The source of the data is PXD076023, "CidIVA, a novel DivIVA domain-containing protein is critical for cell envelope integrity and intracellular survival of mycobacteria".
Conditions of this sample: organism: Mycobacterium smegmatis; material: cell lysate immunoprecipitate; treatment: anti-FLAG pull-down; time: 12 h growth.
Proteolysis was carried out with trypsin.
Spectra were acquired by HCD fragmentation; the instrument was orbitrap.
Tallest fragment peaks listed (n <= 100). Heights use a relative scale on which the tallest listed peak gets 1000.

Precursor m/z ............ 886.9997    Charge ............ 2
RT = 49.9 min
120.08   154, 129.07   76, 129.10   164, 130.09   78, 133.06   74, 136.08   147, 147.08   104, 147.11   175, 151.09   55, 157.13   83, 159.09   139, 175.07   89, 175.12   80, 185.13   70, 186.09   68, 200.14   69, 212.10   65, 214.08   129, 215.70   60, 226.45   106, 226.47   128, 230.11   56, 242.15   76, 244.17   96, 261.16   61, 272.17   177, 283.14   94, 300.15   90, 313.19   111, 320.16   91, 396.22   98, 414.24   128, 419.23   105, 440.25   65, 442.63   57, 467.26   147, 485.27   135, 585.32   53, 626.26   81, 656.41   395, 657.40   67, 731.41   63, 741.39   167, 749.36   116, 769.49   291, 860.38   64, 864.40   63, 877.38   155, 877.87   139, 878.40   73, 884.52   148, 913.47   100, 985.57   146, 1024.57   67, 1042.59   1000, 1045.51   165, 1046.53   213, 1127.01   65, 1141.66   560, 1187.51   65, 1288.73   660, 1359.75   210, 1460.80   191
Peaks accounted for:
ion	m/z
y1	175.12
y6	656.41
y7	769.49
y8	884.52
y9	985.57
y10	1042.59
y11	1141.66
y12	1288.73
y13	1359.75
y14	1460.80
b2	185.13
b3	313.19
b4	414.24
b5	485.27
b7	731.41
y10-H2O	1024.57
b4-H2O	396.22
b5-H2O	467.26
a2	157.13
int(QT-H2O)	212.10
int(QT)	230.11
int(LQ)	242.15
int(TAF)	320.16
int(TAFV)	419.23
imm. F	120.08
Call: ALQTAFVGTDLPGTLIR (prob. 99%)
Mods: none; Formula: C80H133N21O24; Calculated mass: 1771.9832 Da; Error: +0.9 ppm; Share of listed intensity explained: 57%; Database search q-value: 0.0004; Stretches of unproven order: A1-L2, P12-I16